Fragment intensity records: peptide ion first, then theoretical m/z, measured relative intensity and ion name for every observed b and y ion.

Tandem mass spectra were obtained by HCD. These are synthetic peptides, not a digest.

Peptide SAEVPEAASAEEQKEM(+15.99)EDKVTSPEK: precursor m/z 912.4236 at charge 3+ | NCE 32
{159.0764, 26} <b2+>
{288.1190, 73} <b3+>
{373.2082, 10} <y3+>
{387.1874, 12} <b4+>
{460.2402, 3} <y4+>
{561.2878, 5} <y5+>
{788.4512, 3} <y7+>
{847.4011, 2} <y14++>
{911.9224, 7} <y15++>
{947.4409, 2} <y16++>
{990.9570, 9} <y17++>
{1026.4755, 8} <y18++>
{1032.5208, 2} <y9+>
{1061.9940, 17} <y19++>
{1126.5154, 7} <y20++>
{1175.0417, 100} <y21++>
{1224.5759, 3} <y22++>
{1289.0973, 3} <y23++>

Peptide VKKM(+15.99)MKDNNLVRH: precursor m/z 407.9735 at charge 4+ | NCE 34
{156.0768, 53} <y1+>
{206.1268, 5} <y3++>
{228.1707, 9} <b2+>
{262.6688, 7} <y4++>
{312.1779, 40} <y2+>
{411.2463, 100} <y3+>
{434.2252, 5} <y7++>
{467.9078, 6} <y11+++>
{496.2568, 10} <b8++>
{498.2727, 5} <y8++>
{510.6062, 8} <y12+++>
{524.3303, 35} <y4+>
{553.2783, 5} <b9++>
{637.3106, 7} <y10++>
{638.3733, 13} <y5+>
{701.3581, 7} <y11++>
{752.4162, 8} <y6+>
{867.4431, 13} <y7+>
{995.5381, 7} <y8+>

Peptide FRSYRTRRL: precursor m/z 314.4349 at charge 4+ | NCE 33
{132.1019, 16} <y1+>
{273.1795, 61} <y4++>
{288.2030, 33} <y2+>
{288.8436, 22} <y6+++>
{304.1768, 100} <b2+>
{317.8543, 88} <y7+++>
{391.2088, 43} <b3+>
{476.2778, 23} <y7++>